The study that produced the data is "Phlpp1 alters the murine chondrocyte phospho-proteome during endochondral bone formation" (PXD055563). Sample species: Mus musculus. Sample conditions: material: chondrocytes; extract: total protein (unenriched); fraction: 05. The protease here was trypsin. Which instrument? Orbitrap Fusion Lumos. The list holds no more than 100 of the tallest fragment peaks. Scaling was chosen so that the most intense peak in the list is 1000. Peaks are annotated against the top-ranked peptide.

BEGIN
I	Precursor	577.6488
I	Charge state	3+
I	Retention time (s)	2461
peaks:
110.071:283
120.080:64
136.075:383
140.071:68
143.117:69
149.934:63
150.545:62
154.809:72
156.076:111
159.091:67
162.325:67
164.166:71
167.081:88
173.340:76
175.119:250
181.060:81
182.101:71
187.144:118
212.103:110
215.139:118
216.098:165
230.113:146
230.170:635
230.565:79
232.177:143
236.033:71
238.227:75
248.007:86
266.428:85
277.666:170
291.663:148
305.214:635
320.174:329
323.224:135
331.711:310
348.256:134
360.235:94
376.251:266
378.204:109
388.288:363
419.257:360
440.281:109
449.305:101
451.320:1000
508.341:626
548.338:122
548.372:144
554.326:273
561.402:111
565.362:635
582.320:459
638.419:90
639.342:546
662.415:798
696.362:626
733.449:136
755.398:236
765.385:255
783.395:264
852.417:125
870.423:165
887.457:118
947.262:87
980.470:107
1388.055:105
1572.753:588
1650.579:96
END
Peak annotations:
* 451.320 = y1 +K[+304.2071]
* 565.362 = y2 +N
* 662.415 = y3 +P
* 331.711 = y3^2
* 733.449 = y4 +A
* 419.257 = b2 +[+304.2071]-GG
* 582.320 = b3 +Y
* 639.342 = b4 +G
* 696.362 = b5 +G
* 783.395 = b6 +S
* 870.423 = b7 +S
* 548.338 = y2-NH3
* 765.385 = b6-H2O
* 852.417 = b7-H2O
* 980.470 = b8-H2O
* 554.326 = a3
* 755.398 = a6
* 212.103 = internal PN
* 216.098 = internal SQ
* 136.075 = imm Y
* 305.214 = whole tag
Top hit: [+304.2071]-GGYGGSSQAPNK[+304.2071]
Confidence: firm
PTMs: a TMTpro tag on the N-terminus and a TMTpro tag on K12
Monoisotopic mass: 1729.9244 Da
Precursor error: +0.1 ppm
Explained intensity: 52%
Backbone bonds with an ion: 10 of 11
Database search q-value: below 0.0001
Protein match: Ubiquitin-associated protein 2 (Ubap2, Q91VX2)
Position in protein: 996-1007
Taxon: Mus musculus
Neutral mass: 1729.925 Da
Order not fixed by the main ion series: G1-G2